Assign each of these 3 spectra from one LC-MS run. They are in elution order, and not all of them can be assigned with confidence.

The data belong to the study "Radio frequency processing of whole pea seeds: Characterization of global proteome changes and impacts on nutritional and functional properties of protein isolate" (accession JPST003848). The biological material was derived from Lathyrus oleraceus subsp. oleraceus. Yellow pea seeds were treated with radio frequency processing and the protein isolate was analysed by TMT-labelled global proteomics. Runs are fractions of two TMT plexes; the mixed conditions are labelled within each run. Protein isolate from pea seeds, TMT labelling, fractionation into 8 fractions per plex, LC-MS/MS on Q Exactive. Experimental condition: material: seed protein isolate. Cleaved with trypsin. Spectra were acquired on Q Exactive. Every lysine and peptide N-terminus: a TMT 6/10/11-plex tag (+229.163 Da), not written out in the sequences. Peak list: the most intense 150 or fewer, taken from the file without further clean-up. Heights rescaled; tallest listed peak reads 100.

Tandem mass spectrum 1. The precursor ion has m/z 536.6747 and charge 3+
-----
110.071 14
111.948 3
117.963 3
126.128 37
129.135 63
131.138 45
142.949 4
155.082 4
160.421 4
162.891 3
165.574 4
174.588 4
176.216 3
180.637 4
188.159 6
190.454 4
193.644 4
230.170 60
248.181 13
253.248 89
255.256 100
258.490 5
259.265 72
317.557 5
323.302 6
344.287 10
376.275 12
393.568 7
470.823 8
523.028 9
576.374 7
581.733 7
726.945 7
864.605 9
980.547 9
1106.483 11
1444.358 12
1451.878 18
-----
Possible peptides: no reliable match
Precursor neutral mass: 1607.002 Da

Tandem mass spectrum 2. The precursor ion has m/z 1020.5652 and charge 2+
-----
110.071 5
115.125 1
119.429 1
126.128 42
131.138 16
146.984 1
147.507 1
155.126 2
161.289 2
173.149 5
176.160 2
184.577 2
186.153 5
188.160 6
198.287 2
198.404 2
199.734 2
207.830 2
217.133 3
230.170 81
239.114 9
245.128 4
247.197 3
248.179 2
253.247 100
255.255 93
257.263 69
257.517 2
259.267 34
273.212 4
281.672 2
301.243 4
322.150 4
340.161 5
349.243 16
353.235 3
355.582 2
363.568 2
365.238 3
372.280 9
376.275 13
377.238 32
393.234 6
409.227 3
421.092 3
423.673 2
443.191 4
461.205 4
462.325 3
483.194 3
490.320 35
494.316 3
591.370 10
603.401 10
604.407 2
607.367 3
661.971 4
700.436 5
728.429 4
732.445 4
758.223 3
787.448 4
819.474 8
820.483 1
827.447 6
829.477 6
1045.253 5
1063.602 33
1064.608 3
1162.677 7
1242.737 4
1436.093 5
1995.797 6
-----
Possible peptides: unassigned
Precursor neutral mass: 2039.116 Da

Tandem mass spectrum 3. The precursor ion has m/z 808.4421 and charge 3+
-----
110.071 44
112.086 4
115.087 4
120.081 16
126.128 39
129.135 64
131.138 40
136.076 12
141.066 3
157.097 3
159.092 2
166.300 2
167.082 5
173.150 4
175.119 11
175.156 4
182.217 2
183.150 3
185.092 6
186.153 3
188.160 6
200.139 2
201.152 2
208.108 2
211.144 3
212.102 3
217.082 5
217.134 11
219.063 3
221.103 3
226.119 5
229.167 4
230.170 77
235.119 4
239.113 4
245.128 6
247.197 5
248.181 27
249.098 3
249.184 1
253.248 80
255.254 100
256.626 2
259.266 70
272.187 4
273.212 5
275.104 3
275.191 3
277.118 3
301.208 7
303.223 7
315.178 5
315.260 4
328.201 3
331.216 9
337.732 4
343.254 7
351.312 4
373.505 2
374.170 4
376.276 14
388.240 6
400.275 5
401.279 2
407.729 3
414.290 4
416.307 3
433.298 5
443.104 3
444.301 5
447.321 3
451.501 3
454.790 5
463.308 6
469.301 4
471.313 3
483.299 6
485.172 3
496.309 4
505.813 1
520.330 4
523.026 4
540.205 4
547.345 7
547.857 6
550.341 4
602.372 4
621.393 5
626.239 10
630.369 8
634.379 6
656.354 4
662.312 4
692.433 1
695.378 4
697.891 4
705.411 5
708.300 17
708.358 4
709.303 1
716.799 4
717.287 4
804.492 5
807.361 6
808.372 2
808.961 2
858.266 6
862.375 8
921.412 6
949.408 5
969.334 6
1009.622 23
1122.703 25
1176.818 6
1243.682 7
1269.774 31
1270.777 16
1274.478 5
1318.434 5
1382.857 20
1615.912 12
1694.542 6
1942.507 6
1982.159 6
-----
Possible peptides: unknown
Precursor neutral mass: 2422.304 Da